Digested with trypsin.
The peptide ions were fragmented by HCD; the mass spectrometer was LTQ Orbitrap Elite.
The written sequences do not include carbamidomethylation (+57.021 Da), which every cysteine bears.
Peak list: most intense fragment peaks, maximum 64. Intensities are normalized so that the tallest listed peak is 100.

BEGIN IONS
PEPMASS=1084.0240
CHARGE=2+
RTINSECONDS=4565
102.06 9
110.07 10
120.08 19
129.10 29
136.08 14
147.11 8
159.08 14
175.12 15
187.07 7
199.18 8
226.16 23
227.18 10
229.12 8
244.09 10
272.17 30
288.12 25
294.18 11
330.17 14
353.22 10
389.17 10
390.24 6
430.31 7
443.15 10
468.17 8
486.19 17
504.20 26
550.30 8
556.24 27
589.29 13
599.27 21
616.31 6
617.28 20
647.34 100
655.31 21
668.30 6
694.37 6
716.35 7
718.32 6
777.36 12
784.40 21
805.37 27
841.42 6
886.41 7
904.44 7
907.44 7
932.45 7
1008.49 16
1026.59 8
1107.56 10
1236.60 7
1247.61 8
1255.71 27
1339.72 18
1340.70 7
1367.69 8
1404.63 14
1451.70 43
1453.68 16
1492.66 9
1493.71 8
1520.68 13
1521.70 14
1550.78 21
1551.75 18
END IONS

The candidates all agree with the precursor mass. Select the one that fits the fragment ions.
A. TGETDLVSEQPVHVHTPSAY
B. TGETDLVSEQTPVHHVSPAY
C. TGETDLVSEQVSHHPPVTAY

C

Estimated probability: 0.99
Interpreted peaks: y5 550.30, y6 647.34, y7 784.40, y9 1008.49, y10 1107.56, y13 1451.70, y14 1550.78, b2 159.08, b3 288.12, b4 389.17, b5 504.20, b6 617.28, b7 716.35, b17^2 907.44, b5-H2O 486.19, b6-H2O 599.27, a6 589.29, internal-GE 187.07, internal-DL 229.12, internal-PPV 294.18, internal-TDL 330.17, imm(E) 102.06, imm(H) 110.07, imm(Y) 136.08